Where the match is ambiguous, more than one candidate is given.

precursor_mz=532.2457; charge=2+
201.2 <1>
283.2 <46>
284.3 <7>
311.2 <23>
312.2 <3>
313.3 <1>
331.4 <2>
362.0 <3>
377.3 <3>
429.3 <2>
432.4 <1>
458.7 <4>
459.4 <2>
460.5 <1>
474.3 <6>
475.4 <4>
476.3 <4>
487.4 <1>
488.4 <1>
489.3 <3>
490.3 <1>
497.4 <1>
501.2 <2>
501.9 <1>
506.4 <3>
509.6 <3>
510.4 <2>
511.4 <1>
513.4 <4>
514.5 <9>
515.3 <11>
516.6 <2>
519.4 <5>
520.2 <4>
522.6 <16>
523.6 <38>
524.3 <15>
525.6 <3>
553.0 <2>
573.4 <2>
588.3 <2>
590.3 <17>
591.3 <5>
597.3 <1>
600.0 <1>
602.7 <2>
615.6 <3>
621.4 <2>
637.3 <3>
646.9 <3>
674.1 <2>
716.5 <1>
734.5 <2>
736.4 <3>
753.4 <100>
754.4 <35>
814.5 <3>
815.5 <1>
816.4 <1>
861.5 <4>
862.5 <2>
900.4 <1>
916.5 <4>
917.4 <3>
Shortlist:
* FYYNNNTK | secure
Mods: none
Chemical formula: C49H66N12O15
Error: -0.2 ppm
Bonds covered: 5 of 7
Measured neutral mass: 1062.477 Da
Residues the ladder does not order: N5-T7
Explained peaks:
201.2 <1> [?]
283.2 <46> [a2+]
284.3 <7> [?]
311.2 <23> [b2+]
312.2 <3> [?]
313.3 <1> [?]
331.4 <2> [?]
362.0 <3> [?]
377.3 <3> [y6++]
429.3 <2> [?]
432.4 <1> [?]
458.7 <4> [?]
459.4 <2> [?]
460.5 <1> [?]
474.3 <6> [b3+]
475.4 <4> [?]
476.3 <4> [y4+]
487.4 <1> [?]
488.4 <1> [?]
489.3 <3> [?]
490.3 <1> [?]
497.4 <1> [?]
501.2 <2> [?]
501.9 <1> [?]
506.4 <3> [?]
509.6 <3> [?]
510.4 <2> [?]
511.4 <1> [?]
513.4 <4> [?]
514.5 <9> [?]
515.3 <11> [?]
516.6 <2> [?]
519.4 <5> [?]
520.2 <4> [?]
522.6 <16> [?]
523.6 <38> [prec-H2O++]
524.3 <15> [?]
525.6 <3> [?]
553.0 <2> [?]
573.4 <2> [?]
588.3 <2> [?]
590.3 <17> [y5+]
591.3 <5> [y5+ 13C]
597.3 <1> [?]
600.0 <1> [?]
602.7 <2> [?]
615.6 <3> [?]
621.4 <2> [?]
637.3 <3> [?]
646.9 <3> [?]
674.1 <2> [?]
716.5 <1> [?]
734.5 <2> [?]
736.4 <3> [y6-NH3+]
753.4 <100> [y6+]
754.4 <35> [y6+ 13C]
814.5 <3> [?]
815.5 <1> [?]
816.4 <1> [?]
861.5 <4> [?]
862.5 <2> [?]
900.4 <1> [?]
916.5 <4> [y7+]
917.4 <3> [b7+]

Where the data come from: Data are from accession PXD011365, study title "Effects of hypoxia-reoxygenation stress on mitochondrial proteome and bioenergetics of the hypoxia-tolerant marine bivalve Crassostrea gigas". Species: Magallana gigas. Protease: trypsin. Fragments were measured at unit resolution, so match them within 0.5 m/z.